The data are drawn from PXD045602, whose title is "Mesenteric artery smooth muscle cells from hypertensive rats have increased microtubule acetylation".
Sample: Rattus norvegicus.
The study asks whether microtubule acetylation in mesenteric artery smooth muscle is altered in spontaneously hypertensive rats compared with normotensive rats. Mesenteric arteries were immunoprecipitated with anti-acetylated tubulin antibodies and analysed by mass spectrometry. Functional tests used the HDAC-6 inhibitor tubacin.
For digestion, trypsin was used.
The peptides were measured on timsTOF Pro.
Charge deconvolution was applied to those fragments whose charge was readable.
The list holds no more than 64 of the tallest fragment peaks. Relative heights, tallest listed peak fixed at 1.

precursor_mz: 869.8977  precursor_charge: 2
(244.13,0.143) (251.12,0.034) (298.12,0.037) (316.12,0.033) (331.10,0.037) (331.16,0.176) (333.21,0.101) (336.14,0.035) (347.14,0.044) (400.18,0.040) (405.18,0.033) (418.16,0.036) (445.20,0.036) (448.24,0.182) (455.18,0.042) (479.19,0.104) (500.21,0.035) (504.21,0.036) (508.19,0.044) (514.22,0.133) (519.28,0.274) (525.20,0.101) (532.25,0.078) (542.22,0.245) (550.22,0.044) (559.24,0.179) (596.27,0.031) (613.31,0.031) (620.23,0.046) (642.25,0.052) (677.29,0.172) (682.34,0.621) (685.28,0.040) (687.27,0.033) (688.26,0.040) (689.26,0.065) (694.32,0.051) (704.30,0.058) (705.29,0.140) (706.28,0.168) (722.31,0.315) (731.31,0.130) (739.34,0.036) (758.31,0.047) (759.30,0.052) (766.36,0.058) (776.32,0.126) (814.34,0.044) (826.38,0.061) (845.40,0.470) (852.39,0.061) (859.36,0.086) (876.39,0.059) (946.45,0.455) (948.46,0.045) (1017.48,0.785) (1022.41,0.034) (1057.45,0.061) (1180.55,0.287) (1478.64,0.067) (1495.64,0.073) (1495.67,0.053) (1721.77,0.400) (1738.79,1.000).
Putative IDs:
* SK(+27.99)SNNYATYYADSVK, probable, 90%
PTMs: formylation on K2
Chemical formula: C76H111N19O28
Backbone bonds with an ion: 12 of 14
Taxon: Rattus norvegicus
Precursor neutral mass: 1737.781 Da
Order not shown by the fragments: S13-K15
Marked peaks: 244.13 (b2) | 316.12 (int SNN) | 331.16 (b3) | 333.21 (y3) | 445.20 (b4) | 448.24 (y4) | 519.28 (y5) | 542.22 (b5-NH3) | 559.24 (b5) | 682.34 (y6) | 694.32 (a6) | 704.30 (b6-H2O) | 705.29 (b6-NH3) | 722.31 (b6) | 776.32 (b7-NH3) | 826.38 (y14++) | 845.40 (y7) | 876.39 (b8-H2O) | 946.45 (y8) | 1017.48 (y9) | 1057.45 (b9) | 1180.55 (y10) | 1478.64 (y13-NH3) | 1495.67 (y13) | 1738.79 (precursor)